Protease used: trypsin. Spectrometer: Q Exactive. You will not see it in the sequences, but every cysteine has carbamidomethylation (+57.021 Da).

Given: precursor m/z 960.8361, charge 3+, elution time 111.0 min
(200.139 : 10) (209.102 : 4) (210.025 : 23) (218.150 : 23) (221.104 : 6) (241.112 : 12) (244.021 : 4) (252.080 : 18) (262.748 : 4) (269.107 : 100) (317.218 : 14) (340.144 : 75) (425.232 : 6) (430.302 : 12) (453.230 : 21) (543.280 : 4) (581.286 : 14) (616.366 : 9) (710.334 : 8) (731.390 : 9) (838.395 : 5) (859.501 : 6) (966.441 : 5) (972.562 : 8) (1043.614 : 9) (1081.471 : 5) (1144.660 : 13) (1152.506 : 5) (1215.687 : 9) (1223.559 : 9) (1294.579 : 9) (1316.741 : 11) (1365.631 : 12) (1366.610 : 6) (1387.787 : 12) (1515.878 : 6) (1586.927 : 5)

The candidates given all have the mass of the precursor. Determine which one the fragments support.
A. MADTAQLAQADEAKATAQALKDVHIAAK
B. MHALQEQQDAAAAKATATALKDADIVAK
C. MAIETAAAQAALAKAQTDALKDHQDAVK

MHALQEQQDAAAAKATATALKDADIVAK, option B. Looking at matched b and y ions, we get 1 for A, 26 for B and 1 for C.

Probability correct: 99%
Assigned peaks: 200.139 y2-H2O; 209.102 int HA; 218.150 y2; 241.112 a2; 269.107 b2; 317.218 y3; 340.144 b3; 425.232 a4; 430.302 y4; 453.230 b4; 581.286 b5; 616.366 y6; 710.334 b6; 731.390 y7; 838.395 b7; 859.501 y8; 966.441 b8; 972.562 y9; 1043.614 y10; 1081.471 b9; 1144.660 y11; 1152.506 b10; 1215.687 y12; 1223.559 b11; 1294.579 b12; 1316.741 y13; 1365.631 b13; 1387.787 y14; 1515.878 y15; 1586.927 y16